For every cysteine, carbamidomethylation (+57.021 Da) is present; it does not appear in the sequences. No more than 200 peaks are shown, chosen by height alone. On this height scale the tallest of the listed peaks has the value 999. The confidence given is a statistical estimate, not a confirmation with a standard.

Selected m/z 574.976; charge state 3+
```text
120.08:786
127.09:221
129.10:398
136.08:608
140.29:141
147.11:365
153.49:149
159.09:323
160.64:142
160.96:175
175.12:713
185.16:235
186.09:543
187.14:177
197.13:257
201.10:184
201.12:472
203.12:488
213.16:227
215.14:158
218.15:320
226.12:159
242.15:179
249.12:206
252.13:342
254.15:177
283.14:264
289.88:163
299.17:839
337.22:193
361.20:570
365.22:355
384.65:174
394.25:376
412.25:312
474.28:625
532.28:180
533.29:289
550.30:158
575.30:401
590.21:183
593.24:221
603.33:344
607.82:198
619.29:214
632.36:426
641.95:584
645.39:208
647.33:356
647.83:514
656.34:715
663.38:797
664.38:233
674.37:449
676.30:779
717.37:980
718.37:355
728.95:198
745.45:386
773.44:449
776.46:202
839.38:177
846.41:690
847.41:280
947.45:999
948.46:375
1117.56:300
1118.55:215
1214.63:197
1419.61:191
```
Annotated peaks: y1 (175.12) | y2 (361.20) | y3 (474.28) | y4 (603.33) | y5 (717.37) | y6 (846.41) | y7 (947.45) | y9 (1117.56) | y10 (1214.63) | y10++ (607.82) | y11++ (656.34) | b2 (186.09) | b3 (299.17) | b4 (412.25) | b7 (663.38) | b8 (776.46) | y11-H2O++ (647.33) | y11-NH3++ (647.83) | b4-H2O (394.25) | internal-LT-CO (187.14) | internal-LT-H2O (197.13) | internal-LT (215.14) | internal-PPG (252.13) | internal-IPPG (365.22) | W immonium (159.09) | b7 M+1 (664.38) | y5 M+1 (718.37) | y6 M+1 (847.41) | y7 M+1 (948.46)
Possible sequences:
1. QGIIPPGLTENELWR - 99%
Mods: none
Chemical formula: C78H123N21O23
Calculated mass: 1721.9101 Da
Bonds covered: 13 of 14
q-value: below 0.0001
From protein: Sidoreflexin (SFXN1, A0A8C0T293)
Precursor neutral mass: 1721.906 Da
Order not fixed by the main ion series: Q1-G2

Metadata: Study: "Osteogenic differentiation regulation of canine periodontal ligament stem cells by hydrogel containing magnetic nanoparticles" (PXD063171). Taxonomy: Canis lupus lupus. Experimental condition: material: periodontal ligament stem cells. Digestion of the proteins employed trypsin. The peptides were measured on Q Exactive.